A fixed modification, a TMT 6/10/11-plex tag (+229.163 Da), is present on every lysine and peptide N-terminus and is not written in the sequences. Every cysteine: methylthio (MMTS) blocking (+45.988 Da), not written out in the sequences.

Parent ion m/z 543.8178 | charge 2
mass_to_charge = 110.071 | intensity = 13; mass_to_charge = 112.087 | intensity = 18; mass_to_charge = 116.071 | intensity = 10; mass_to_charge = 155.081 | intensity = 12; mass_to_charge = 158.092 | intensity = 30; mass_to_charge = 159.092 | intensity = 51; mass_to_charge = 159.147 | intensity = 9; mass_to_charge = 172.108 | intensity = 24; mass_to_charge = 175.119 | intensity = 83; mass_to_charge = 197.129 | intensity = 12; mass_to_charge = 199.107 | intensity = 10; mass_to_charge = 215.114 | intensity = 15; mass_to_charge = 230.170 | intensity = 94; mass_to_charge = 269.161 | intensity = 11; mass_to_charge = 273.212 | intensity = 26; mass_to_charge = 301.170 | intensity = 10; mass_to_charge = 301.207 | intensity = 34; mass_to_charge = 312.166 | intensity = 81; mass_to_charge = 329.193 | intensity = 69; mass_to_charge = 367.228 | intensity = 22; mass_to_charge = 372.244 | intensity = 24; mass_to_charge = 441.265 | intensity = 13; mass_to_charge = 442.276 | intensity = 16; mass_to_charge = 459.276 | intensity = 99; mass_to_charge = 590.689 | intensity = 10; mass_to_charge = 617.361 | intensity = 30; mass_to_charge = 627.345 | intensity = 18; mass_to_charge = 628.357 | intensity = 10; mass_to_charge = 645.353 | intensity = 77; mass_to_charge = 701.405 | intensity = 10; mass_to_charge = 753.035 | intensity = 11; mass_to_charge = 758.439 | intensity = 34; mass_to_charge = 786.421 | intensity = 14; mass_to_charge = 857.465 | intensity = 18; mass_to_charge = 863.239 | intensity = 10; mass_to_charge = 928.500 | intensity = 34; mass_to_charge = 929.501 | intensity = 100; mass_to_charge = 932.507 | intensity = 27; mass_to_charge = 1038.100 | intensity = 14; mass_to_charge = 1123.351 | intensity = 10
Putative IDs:
- AASWLPGR (confident)
Modified residues: only the fixed ones
Chemical formula: C47[13C]4H80N13[15N]O12
Monoisotopic mass: 1085.6185 Da
Matched intensity: 70%
Bonds covered: 6 of 7
From protein: Propionate--CoA ligase (ACSS1, G1T4S6)
Species: Oryctolagus cuniculus
Neutral mass: 1085.621 Da
Assignments: b3 = 459.276; whole tag = 230.170; y1 = 175.119; y3-NH3 = 312.166; b4 = 645.353; y3 = 329.193; immonium W = 159.092; b5 = 758.439; b1 = 301.207; a4 = 617.361; y1-NH3 = 158.092; a1 = 273.212; b2 = 372.244; b4-H2O = 627.345; immonium R-NH3 = 112.087; y4 = 442.276; y2-NH3 = 215.114; y7 = 786.421; b3-H2O = 441.265; internal PG = 155.081; y5 = 628.357

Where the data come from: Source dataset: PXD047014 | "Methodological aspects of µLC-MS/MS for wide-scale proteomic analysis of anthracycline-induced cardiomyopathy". Sample organism: Oryctolagus cuniculus. Sample details: strain: New Zealand White; material: left ventricular myocardium; tmt channels: daunorubicin-treated and saline control, 3 animals each. Peptides were produced with trypsin as the protease. Acquisition: HCD on Q Exactive.